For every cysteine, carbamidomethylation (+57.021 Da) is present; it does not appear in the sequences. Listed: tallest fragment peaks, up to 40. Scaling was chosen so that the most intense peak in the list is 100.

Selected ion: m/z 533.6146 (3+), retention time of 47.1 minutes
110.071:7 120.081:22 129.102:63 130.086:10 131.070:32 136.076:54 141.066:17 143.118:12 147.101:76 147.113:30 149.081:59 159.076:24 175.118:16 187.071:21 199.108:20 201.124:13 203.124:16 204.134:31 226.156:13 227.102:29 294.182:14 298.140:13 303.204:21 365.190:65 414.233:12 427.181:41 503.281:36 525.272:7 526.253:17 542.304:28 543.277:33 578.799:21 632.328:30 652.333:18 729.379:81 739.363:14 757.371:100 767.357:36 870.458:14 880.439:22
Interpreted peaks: 147.113: y1+ +K, 204.134: y2+ +G, 303.204: y3+ +V, 503.281: y5+ +AE, 632.328: y6+ +E, 729.379: y7+ +P, 365.190: y7++, 226.156: b2+ +KP, 414.233: b4+ +TS, 543.277: b5+ +E, 757.371: b7+ +VD, 870.458: b8+ +L, 129.102: y1-H2O+, 130.086: y1-NH3+, 199.108: b4-NH3++, 525.272: b5-H2O+, 526.253: b5-NH3+, 739.363: b7-H2O+, 227.102: internal-PE, 298.140: internal-PEA, 427.181: internal-PEAE
Best hit: KPTSEVDLPEAEVGK (confidence 0.99)
Modified residues: none
Formula: C69H115N17O26
Calculated mass: 1597.8199 Da
Share of listed intensity explained: 57%
Backbone bonds with an ion: 10 of 14
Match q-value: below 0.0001
Protein match: glutamate--tRNA ligase (LOC101244420, A0A3Q7EQU1)
Residues: 208-222
Precursor neutral mass: 1597.822 Da
Order not fixed by the main ion series: K1-P2, T3-S4, V6-D7, A11-E12

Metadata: Organism of origin: Solanum lycopersicum. Proteomes of tomato Micro-Tom wild type and gh3 mutant stamens are compared. Stamens from 10 mm buds were sampled under normal conditions and after 5 days of heat stress. The design tests genotype and heat effects. Sample details: strain: Micro-Tom; material: stamens from 10 mm floral buds. Proteins were cut into peptides with trypsin. Run on Q Exactive.